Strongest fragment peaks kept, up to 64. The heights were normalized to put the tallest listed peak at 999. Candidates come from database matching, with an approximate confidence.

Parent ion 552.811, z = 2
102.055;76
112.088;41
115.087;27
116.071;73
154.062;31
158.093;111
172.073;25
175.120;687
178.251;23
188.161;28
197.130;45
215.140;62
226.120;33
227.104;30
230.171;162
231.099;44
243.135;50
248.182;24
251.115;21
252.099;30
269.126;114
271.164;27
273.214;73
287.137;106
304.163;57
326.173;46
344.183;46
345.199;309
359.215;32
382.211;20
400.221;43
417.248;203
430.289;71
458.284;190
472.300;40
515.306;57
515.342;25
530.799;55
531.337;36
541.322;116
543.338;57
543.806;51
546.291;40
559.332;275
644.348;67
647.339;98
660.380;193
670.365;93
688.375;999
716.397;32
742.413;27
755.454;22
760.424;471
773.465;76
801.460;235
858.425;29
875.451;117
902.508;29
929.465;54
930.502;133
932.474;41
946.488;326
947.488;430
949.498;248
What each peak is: y1 +R = 175.12 | y2 +E = 304.16 | y3 +I = 417.25 | y4 +E = 546.29 | y5 +T = 647.34 | y6 +L = 760.42 | b1 +[TMT6plex]-D = 345.20 | b2 +L = 458.28 | b3 +T = 559.33 | b4 +E = 688.38 | b5 +I = 801.46 | b6 +E = 930.50 | y1-NH3 = 158.09 | y2-NH3 = 287.14 | y3-NH3 = 400.22 | y6-H2O = 742.41 | b3-H2O = 541.32 | b4-H2O = 670.37 | a2 = 430.29 | a3 = 531.34 | a4 = 660.38 | a5 = 773.47 | a6 = 902.51 | precursor-H2O++ = 543.81 | internal LT-H2O = 197.13 | internal LT = 215.14 | internal TE = 231.10 | internal EI = 243.14 | internal LTE-H2O = 326.17 | internal LTE = 344.18 | imm E = 102.06 | imm R-NH3 = 112.09 | cleaved tag = 230.17
Best hit: [TMT6plex]-DLTEIER
ID confidence: 0.99
Modifications: a TMT 6/10/11-plex tag on the N-terminus
Chemical formula: C44[13C]4H82N11[15N]O17
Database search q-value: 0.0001
Taxon: Desulfitobacterium hafniense
Observed mass: 1103.607 Da

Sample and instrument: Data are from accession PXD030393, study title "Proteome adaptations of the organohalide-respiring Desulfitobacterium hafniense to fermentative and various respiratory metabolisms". Species of origin: Desulfitobacterium hafniense DCB-2. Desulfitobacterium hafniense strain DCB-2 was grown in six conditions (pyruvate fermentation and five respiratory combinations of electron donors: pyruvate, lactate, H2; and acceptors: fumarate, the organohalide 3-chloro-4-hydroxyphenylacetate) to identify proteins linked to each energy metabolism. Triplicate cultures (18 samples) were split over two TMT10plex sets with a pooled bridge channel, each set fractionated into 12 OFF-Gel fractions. The sample: strain: DCB-2; material: cells; extract: OFF-Gel peptide fraction; fraction: 01. Proteolysis: trypsin. Acquired on Orbitrap Fusion Lumos with HCD.